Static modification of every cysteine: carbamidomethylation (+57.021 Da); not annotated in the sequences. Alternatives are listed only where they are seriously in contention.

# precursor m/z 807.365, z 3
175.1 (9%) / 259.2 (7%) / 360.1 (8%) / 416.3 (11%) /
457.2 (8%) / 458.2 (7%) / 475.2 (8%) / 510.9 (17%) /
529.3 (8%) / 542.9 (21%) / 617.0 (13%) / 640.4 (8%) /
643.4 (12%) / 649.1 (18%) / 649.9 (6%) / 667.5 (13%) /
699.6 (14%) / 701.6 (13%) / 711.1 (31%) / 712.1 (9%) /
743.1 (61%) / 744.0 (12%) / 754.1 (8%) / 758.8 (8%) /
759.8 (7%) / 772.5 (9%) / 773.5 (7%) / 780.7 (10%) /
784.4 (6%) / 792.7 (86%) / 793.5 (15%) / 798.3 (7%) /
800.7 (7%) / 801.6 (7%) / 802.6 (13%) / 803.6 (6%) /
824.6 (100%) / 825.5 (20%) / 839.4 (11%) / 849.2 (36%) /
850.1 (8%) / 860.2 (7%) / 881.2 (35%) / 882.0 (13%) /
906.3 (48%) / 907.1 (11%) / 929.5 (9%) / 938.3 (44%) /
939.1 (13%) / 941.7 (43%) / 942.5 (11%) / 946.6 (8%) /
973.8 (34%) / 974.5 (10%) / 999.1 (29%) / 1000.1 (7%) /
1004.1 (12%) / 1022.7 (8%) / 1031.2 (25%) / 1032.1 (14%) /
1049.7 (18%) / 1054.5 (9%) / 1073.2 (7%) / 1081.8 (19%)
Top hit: SGNTDANLYSTPDM[Oxidation]TTRYPGSR (99%)
PTMs: oxidation on M14
Theoretical neutral mass: 2419.0710 Da
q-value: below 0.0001
Organism: Toxoplasma gondii
Observed mass: 2419.073 Da
Order not fixed by the main ion series: S1-N3, P12-D13, M14-T15, T16-Y18, P19-S21
Fragment assignments:
175.1,y1
259.2,b3
360.1,b4
416.3,y4
457.2,b5-H2O
475.2,b5
529.3,b6-NH3
542.9,y9 2+
649.1,y11 2+
699.6,y12 2+
743.1,y13 2+
792.7,b15 2+
824.6,y14 2+
881.2,y15 2+
938.3,y16 2+
973.8,y17 2+
1031.2,y18 2+
1081.8,y19 2+

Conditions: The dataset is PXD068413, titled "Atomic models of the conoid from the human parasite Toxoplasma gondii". This sample is of Toxoplasma gondii origin. Digestion enzyme: trypsin. The experiment used Orbitrap Eclipse as its mass spectrometer. The fragment scans are low resolution (about ±0.5 m/z).